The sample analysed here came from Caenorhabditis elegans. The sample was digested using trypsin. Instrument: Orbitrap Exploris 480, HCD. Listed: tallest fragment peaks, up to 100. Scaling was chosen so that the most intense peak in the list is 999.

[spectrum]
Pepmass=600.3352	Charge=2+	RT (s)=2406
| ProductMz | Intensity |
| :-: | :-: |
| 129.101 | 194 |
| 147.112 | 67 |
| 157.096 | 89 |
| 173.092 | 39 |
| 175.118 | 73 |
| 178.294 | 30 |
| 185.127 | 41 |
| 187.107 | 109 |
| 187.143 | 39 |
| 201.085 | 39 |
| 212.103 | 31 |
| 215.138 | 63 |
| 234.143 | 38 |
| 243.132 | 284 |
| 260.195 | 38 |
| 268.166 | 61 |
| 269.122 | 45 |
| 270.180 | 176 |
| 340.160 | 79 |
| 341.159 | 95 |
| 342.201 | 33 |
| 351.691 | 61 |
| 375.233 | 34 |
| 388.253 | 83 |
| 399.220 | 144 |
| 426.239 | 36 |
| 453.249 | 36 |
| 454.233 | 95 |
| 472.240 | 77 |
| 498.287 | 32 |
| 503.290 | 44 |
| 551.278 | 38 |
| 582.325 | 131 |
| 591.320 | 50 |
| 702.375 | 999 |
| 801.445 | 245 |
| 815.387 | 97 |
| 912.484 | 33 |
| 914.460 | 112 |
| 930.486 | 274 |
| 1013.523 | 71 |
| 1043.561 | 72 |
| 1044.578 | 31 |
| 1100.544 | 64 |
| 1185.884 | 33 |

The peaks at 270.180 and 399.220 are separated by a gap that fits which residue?
The distance between the peaks is 129.040, which fits the residue mass of glutamate (E), 129.043.

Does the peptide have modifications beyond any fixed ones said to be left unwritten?
No.

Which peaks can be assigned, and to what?
175.12 y1+, 375.23 y3+, 702.38 y6+, 351.69 y6++, 801.45 y7+, 930.49 y8+, 1043.56 y9+, 157.10 b2+, 270.18 b3+, 399.22 b4+, 498.29 b5+, 912.48 y8-H2O+, 129.10 a2+, 591.32 parent-H2O++, 215.14 int. LE-CO, 243.13 int. LE, 342.20 int. VLE

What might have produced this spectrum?
GVLEVPTESIR, near certain

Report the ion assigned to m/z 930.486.
You are looking at y8+ at m/z 930.486, which corresponds to the last 8 residues (EVPTESIR), charge 1+.

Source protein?
Dynamin-like GTPase OPA1, mitochondrial (eat-3, Q18965), residues 826 to 836.